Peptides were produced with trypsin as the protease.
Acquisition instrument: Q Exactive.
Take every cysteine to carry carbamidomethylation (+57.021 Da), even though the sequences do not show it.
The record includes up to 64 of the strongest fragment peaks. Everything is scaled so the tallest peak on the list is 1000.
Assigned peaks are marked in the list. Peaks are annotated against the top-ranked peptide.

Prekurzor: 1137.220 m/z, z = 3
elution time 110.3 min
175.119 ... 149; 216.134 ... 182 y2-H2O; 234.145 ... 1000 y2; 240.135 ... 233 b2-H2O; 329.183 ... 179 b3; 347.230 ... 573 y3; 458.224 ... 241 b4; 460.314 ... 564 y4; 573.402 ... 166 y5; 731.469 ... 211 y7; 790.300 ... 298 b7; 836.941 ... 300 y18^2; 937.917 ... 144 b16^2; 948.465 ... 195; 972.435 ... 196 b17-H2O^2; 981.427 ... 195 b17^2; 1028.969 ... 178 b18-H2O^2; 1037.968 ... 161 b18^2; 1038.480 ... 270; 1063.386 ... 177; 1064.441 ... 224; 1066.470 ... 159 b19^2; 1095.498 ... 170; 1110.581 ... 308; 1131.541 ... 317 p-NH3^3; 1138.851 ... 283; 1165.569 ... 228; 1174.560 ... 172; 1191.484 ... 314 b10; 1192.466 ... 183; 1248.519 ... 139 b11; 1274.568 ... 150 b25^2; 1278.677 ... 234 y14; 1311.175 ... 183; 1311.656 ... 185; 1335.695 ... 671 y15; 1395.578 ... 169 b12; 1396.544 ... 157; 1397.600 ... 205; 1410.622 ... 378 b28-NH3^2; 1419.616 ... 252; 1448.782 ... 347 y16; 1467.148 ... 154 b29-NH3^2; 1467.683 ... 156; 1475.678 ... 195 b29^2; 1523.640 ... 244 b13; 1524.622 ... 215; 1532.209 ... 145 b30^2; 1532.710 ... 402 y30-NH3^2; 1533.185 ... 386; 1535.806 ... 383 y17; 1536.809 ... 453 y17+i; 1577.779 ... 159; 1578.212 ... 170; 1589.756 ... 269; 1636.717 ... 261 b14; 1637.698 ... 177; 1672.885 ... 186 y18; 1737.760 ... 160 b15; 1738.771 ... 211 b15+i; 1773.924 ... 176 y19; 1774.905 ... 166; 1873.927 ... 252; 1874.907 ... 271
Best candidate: KEAEGCDCLQGFQLTHSLGGGTGSGMGTLLISK
Chance of being right: 99%
Elemental formula: C142H233N41O50S3; Monoisotopic mass: 3408.6112 Da; Precursor neutral mass: 3408.638 Da; Residues whose order the peaks leave open: K1-A3, G5-D7, C8-Q10, G20-G25, G27-T28, S32-K33